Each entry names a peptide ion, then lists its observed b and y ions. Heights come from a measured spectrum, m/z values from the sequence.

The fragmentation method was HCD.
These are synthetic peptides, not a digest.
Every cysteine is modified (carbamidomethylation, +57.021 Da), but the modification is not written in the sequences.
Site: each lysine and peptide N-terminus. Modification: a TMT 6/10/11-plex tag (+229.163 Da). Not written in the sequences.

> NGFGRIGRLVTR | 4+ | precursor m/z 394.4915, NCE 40
175.119: 1.000 y1
276.167: 0.360 y2
344.213: 0.450 b1
351.224: 0.150 y6^2
363.216: 0.100 b8^3
375.235: 0.320 y3
381.216: 0.130 b5^2
401.235: 0.820 b2
407.767: 0.230 y7^2
411.251: 0.080 y11^3
466.269: 0.130 b7^2
488.319: 0.220 y4
548.303: 0.110 b3
605.324: 0.110 b4

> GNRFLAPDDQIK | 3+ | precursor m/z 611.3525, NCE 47
279.172: 0.530 b3^2
287.192: 0.140 b1
352.706: 0.190 b4^2
376.276: 1.000 y1
401.235: 0.160 b2
409.248: 0.210 b5^2
444.766: 0.170 b6^2
489.360: 0.370 y2
493.293: 0.050 b7^2
550.806: 0.410 b8^2
557.336: 0.140 b3
608.320: 0.760 b9^2
617.418: 0.270 y3
672.349: 0.100 b10^2
704.404: 0.100 b4
732.445: 0.170 y4
817.488: 0.110 b5
847.472: 0.120 y5
888.525: 0.090 b6
944.525: 0.200 y6
1100.605: 0.100 b8
1215.632: 0.210 b9
1343.691: 0.030 b10

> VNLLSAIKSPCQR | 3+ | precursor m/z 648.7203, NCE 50
175.119: 0.520 y1
303.178: 0.110 y2
329.239: 0.450 b1
443.282: 1.000 b2
463.208: 0.040 y3
556.366: 0.550 b3
559.321: 0.020 y7^2
560.261: 0.220 y4
647.293: 0.130 y5
669.450: 0.230 b4
756.482: 0.210 b5
827.519: 0.110 b6
940.603: 0.030 b7
1004.551: 0.050 y6
1117.635: 0.030 y7
1275.704: 0.080 y9
1388.788: 0.040 y10

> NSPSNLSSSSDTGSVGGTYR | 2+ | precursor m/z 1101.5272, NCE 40
175.119: 0.430 y1
338.182: 0.080 y2
344.213: 0.750 b1
431.245: 0.530 b2
553.273: 0.120 y5
729.373: 0.420 b5
739.373: 0.060 y7
796.395: 0.120 y8
842.457: 0.110 b6
897.442: 1.000 y9
929.489: 0.100 b7
1016.521: 0.080 b8
1099.501: 0.080 y11
1273.566: 0.120 y13
1305.612: 0.140 b11
1360.598: 0.220 y14
1473.682: 0.100 y15
1771.809: 0.110 y18

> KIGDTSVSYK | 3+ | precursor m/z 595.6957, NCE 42
294.218: 0.180 b1^2
350.760: 0.050 b2^2
376.276: 0.380 y1
379.270: 0.060 b3^2
436.784: 1.000 b4^2
487.308: 0.170 b5^2
530.824: 0.340 b6^2
539.339: 0.220 y2
580.358: 0.110 b7^2
587.428: 0.100 b1
623.874: 0.090 b8^2
626.371: 0.420 y3
700.512: 0.020 b2
705.406: 0.010 b9^2
725.440: 0.090 y4
812.472: 0.070 y5
872.561: 0.080 b4
913.519: 0.120 y6
973.608: 0.020 b5
1028.546: 0.010 y7
1060.640: 0.050 b6
1085.568: 0.050 y8
1159.709: 0.020 b7
1198.652: 0.040 y9

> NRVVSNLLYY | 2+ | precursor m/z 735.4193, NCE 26
182.081: 0.030 y1
345.145: 0.200 y2
450.267: 0.050 b6^2
458.229: 0.010 y3
506.809: 0.320 b7^2
563.351: 1.000 b8^2
644.882: 0.930 b9^2
698.451: 0.030 b4
899.526: 0.030 b6
1012.610: 0.100 b7
1125.694: 0.270 b8
1288.757: 0.020 b9

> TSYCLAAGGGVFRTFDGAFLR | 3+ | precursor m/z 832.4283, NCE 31
175.119: 0.330 y1
288.203: 0.030 y2
331.218: 0.110 b1
418.250: 0.090 b2
435.271: 0.010 y3
463.740: 0.030 y8^2
506.309: 0.010 y4
563.330: 0.950 y5
581.313: 0.080 b3
678.357: 0.040 y6
741.344: 0.120 b4
785.406: 0.100 b13^2
785.910: 0.090 y15^2
821.428: 0.100 y16^2
825.425: 0.040 y7
854.428: 0.100 b5
877.970: 0.050 y17^2
909.464: 0.030 b15^2
925.465: 0.090 b6
926.473: 0.140 y8
957.986: 0.060 y18^2
966.977: 1.000 b16^2
995.488: 0.050 b17^2
996.502: 0.100 b7
1031.007: 0.160 b18^2
1039.517: 0.060 y19^2
1053.524: 0.040 b8
1083.033: 0.110 y20^2
1104.541: 0.180 b19^2
1110.545: 0.020 b9
1161.083: 0.130 b20^2
1167.567: 0.060 b10
1266.635: 0.030 b11

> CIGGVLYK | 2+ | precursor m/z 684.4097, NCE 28
376.276: 0.550 y1
390.201: 1.000 b1
503.285: 0.580 b2
539.339: 0.460 y2
560.306: 0.230 b3
617.328: 0.170 b4
652.423: 0.580 y3
716.396: 0.540 b5
751.492: 0.080 y4
808.513: 0.180 y5
829.480: 0.360 b6
865.534: 0.790 y6
978.619: 0.430 y7
992.544: 0.220 b7

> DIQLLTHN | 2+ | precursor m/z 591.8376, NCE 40
133.061: 0.040 y1
270.120: 0.610 y2
345.197: 0.330 b1
371.167: 0.150 y3
458.281: 0.290 b2
484.251: 0.020 y4
525.811: 0.030 b7^2
586.340: 1.000 b3
699.424: 0.680 b4
812.508: 0.290 b5
913.556: 0.110 b6

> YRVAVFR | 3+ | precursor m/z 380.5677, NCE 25
175.119: 0.220 y1
211.132: 0.020 y3^2
246.650: 0.010 y4^2
275.171: 0.330 b2^2
322.187: 0.200 y2
324.705: 0.030 b3^2
360.224: 0.070 b4^2
374.235: 0.020 y6^2
393.234: 0.090 b1
409.758: 0.260 b5^2
421.256: 0.300 y3
483.292: 0.290 b6^2
492.293: 1.000 y4
591.361: 0.180 y5
818.509: 0.030 b5